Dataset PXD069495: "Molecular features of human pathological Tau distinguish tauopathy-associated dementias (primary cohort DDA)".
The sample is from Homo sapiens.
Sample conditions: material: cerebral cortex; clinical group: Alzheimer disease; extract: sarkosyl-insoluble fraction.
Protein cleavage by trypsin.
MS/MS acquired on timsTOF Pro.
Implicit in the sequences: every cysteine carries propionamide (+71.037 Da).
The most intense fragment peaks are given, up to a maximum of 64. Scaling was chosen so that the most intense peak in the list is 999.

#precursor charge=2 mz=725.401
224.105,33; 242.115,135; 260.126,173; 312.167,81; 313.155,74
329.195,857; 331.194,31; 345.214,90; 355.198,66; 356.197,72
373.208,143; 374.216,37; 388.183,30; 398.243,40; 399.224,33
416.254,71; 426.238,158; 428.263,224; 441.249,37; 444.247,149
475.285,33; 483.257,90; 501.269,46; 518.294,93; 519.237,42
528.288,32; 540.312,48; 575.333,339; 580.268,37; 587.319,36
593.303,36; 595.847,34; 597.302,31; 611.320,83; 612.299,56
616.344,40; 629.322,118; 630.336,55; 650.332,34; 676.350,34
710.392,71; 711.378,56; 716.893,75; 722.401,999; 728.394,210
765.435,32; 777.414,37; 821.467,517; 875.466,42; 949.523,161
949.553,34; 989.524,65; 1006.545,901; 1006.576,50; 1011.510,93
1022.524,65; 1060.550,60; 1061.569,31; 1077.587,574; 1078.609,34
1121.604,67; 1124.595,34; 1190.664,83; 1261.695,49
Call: TSALAGQVFFVPGR (99%)
Elemental formula: C67H104N18O18
Calculated monoisotopic mass: 1448.7776 Da
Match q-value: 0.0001
Protein: Hyaluronan and proteoglycan link protein 2 (HAPLN2, Q9GZV7)
Taxon: Homo sapiens
Peaks accounted for: 242.115 is b3-H2O, 260.126 is b3, 312.167 is y3-NH3, 329.195 is y3, 345.214 is a4, 355.198 is b4-H2O, 373.208 is b4, 416.254 is a5, 426.238 is b5-H2O, 428.263 is y4, 444.247 is b5, 483.257 is b6-H2O, 501.269 is b6, 575.333 is y5, 587.319 is y11-NH3^2, 595.847 is y11^2, 611.320 is b7-H2O, 612.299 is b7-NH3, 629.322 is b7, 710.392 is b8-H2O, 711.378 is b8-NH3, 716.893 is p-NH3^2, 722.401 is y6, 728.394 is b8, 821.467 is y7, 875.466 is b9, 949.523 is y8, 989.524 is y9-NH3, 1006.545 is y9, 1022.524 is b10, 1060.550 is y10-NH3, 1077.587 is y10, 1121.604 is b11, 1190.664 is y11, 1261.695 is y12